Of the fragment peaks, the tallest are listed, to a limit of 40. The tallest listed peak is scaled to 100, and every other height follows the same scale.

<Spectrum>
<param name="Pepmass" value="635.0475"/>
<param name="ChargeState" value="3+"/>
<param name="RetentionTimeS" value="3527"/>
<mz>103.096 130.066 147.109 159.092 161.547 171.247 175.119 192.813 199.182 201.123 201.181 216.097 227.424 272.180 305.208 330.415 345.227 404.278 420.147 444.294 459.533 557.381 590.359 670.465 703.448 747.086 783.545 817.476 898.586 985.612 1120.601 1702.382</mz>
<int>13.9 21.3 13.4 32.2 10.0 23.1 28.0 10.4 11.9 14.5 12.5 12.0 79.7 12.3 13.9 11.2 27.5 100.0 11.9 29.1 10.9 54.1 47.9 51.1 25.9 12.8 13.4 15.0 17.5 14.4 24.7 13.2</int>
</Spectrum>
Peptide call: (+304.21)-VWINTSDIILVGLR - 99%
Theoretical neutral mass: 1902.1245 Da | Bonds covered: 12 of 13 | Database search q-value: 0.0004 | Protein: Eukaryotic translation initiation factor 4C (EIF1AX, A0A452FJD7) | Location: 69-82 | Organism: Capra hircus | Neutral mass: 1902.121 Da | Order not shown by the fragments: G12-L13
Matched peaks: 159.092 = W immonium | 175.119 = y1 | 216.097 = int NT | 345.227 = y3 | 404.278 = b1 | 444.294 = y4 | 557.381 = y5 | 590.359 = b2 | 670.465 = y6 | 703.448 = b3 | 783.545 = y7 | 817.476 = b4 | 898.586 = y8 | 985.612 = y9 | 1120.601 = b7

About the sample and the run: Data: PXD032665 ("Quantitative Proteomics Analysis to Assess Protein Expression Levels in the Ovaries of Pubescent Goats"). The sample was prepared from Capra hircus. Experimental condition: strain: Anhui white goat; material: ovary; itraq mix: prepubertal and pubertal ovaries. Proteolysis: trypsin. Measurements were performed with Q Exactive HF as the instrument.